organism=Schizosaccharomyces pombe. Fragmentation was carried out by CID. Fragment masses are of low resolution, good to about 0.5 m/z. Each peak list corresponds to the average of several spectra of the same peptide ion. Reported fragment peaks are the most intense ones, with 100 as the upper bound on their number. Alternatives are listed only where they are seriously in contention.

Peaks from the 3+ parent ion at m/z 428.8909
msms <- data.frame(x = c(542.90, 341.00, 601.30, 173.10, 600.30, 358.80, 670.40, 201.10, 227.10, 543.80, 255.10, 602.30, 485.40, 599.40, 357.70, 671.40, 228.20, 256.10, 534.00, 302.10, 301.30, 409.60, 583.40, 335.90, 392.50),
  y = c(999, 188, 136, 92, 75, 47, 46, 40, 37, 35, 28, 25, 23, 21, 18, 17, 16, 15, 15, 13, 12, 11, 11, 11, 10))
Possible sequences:
  SIDDAISWHIK: 99%
Calculated monoisotopic mass: 1283.6510 Da
Bond coverage: 4 of 10
Protein match: Protein phosphatase methylesterase 1 (ppe1, Q9P7D2)
Location: 204-214
Organism: Schizosaccharomyces pombe
Annotation: 173.10 (a2); 201.10 (b2); 485.40 (y8^2); 542.90 (y9^2); 599.40 (y10^2); 670.40 (y5); 671.40 (y5 M+1)